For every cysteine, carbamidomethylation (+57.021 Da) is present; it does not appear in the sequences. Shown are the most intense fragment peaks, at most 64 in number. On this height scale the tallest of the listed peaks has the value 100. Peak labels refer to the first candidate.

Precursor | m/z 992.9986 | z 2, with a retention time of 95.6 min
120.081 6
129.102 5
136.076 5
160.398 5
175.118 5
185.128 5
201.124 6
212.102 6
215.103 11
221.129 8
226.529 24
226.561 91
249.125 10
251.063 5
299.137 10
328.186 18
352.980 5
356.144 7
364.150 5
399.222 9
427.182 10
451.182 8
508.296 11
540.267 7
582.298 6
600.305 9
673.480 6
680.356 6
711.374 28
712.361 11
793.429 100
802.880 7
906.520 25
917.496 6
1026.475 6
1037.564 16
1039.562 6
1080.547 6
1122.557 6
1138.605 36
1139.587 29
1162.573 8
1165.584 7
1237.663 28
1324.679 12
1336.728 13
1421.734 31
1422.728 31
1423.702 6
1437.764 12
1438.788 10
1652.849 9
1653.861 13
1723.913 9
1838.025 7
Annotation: 1422.728 [y13+i], 1421.734 [y13], 711.374 [y13²⁺], 1324.679 [y12], 249.125 [b2], 451.182 [b4], 221.129 [a2], 917.496 [y9], 1080.547 [y10], 120.081 [imm F], 136.076 [imm Y], 364.150 [b3], 129.102 [y1-H2O]
Proposed peptide: TFDSLPPFYSALEAGEIK (0.90)
Modified residues: none
Elemental formula: C93H137N19O29
Explained intensity: 21%
Bond coverage: 7 of 17
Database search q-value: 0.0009
Protein match: dihydroxy-acid dehydratase (FOMPIDRAFT_1021759, S8EMA7)
Precursor neutral mass: 1983.983 Da
Probable second peptide in the scan: VDIANSPEEALLASQTVVTMLPSTPHVR/3 at m/z 992.52, with 175.118 [y1], 215.103 [b2], 328.186 [b3], 399.222 [b4], 508.296 [y4], 793.429 [y7], 906.520 [y8], 1026.475 [b10], 1037.564 [y9], 1138.605 [y10], 1723.913 [y16]

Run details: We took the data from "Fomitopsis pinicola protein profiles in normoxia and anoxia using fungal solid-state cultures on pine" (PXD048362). This sample is of Fomitopsis pinicola origin. Proteolysis: trypsin. Acquisition instrument: Orbitrap Exploris 480.